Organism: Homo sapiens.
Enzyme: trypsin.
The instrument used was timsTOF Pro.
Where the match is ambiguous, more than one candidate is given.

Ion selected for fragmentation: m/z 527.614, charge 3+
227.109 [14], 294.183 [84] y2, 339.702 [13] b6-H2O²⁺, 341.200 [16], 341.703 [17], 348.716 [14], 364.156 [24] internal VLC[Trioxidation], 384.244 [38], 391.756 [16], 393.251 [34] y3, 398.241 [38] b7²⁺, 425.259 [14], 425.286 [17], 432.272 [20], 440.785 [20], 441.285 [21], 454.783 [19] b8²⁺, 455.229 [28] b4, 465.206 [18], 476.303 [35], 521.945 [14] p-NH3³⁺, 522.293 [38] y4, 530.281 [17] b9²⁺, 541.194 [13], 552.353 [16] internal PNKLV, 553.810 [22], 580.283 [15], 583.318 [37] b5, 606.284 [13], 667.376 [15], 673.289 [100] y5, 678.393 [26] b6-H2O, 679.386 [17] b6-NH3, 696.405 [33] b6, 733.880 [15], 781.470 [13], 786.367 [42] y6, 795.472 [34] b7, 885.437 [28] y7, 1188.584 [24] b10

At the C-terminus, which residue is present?
K (lysine).

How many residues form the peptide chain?
13 amino acid residues.

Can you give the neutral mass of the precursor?
Result 1579.820 Da; calc: (m/z − 1.00728) × 3.

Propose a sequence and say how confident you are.
KDPNKLVLC[Trioxidation]EVFK (fairly high)

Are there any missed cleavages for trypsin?
n = 2; after K1 and K5.

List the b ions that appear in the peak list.
b4, b5, b6, b7, b8, b9 and b10.

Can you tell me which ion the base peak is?
m/z 673.289 is identified as y5, representing the last 5 residues (CEVFK), charge 1+.